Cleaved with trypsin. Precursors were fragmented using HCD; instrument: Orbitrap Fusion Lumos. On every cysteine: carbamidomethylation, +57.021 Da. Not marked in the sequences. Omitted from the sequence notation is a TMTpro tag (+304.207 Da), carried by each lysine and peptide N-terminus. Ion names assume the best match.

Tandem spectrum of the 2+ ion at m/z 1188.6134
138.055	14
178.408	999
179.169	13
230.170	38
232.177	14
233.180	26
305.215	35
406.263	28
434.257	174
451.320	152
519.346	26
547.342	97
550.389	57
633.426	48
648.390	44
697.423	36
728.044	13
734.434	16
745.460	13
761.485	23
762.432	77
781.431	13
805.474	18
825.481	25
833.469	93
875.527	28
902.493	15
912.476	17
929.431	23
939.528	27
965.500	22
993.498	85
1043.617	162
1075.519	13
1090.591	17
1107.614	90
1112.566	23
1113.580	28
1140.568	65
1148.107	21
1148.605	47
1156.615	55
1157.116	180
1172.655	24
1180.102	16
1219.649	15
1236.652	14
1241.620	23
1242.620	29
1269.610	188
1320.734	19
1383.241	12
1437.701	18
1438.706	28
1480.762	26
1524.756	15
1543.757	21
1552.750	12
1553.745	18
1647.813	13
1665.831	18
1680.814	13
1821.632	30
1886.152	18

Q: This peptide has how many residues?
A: Residue count: 15.

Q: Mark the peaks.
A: 451.320 is y1 +K | 550.389 is y2 +V | 697.423 is y3 +M(ox) | 825.481 is y4 +Q | 939.528 is y5 +N | 1107.614 is y7 +PA | 1236.652 is y8 +E | 1543.757 is y10 +CF | 434.257 is b1 +E | 547.342 is b2 +I | 648.390 is b3 +T | 762.432 is b4 +N | 833.469 is b5 +A | 993.498 is b6 +C | 1140.568 is b7 +F | 1269.610 is b8 +E | 1437.701 is b10 +PA | 633.426 is y3-CH4SO | 761.485 is y4-CH4SO | 875.527 is y5-CH4SO | 1043.617 is y7-CH4SO | 1090.591 is y7-NH3 | 1172.655 is y8-CH4SO | 406.263 is a1 | 519.346 is a2 | 734.434 is a4 | 805.474 is a5 | 965.500 is a6 | 1112.566 is a7 | 1241.620 is a8 | 1156.615 is precursor-CH4SO++ | 1180.102 is precursor-NH3++ | 305.215 is cleaved tag | 1242.620 is a8 iso1 | 1438.706 is b10 iso1

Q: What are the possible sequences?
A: EITNACFEPANQM(ox)VK
Match probability: 99%

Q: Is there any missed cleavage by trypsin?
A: No, none.

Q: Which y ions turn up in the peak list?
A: y1, y2, y3, y4, y5, y7, y8 and y10.

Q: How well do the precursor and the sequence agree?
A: Theoretical m/z 1188.6128; mass error +0.5 ppm.

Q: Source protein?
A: Tubulin alpha-1A chain (TUBA1A, Q71U36), residues 290 to 304 (other genes whose proteins hold it: 5).